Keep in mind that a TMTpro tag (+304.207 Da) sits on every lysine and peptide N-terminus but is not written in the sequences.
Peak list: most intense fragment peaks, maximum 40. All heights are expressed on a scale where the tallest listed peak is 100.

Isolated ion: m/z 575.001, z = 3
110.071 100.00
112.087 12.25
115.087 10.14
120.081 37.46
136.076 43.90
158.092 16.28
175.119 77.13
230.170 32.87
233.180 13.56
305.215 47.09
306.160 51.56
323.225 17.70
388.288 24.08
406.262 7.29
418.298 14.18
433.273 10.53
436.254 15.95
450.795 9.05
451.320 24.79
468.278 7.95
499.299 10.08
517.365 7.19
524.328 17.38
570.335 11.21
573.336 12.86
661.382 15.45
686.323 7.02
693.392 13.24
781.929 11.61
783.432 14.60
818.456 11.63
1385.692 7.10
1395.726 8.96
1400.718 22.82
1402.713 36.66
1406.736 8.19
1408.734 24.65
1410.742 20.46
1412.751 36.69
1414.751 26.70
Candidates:
* YKFLQEMR (very strong)
Modifications: only the fixed ones
Calculated monoisotopic mass: 1721.9784 Da
Matched intensity: 36%
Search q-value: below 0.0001
Protein: PAX3- and PAX7-binding protein 1 (PAXBP1, Q9Y5B6)
Organism: Homo sapiens
Precursor neutral mass: 1721.981 Da
Interpreted peaks:
ion	m/z
imm R-NH3	112.087
imm F	120.081
imm Y	136.076
y1-NH3	158.092
y1	175.119
tag ion	305.215
y2	306.160
b2^2	450.795
b1	468.278
b3^2	524.328

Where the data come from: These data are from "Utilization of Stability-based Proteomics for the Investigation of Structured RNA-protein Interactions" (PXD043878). The sample is from Homo sapiens. Experimental condition: strain: LNCaP; material: nuclear lysate. Enzymatic digestion was performed using trypsin. The peptide ions were fragmented by HCD; the mass spectrometer was Orbitrap Exploris 480.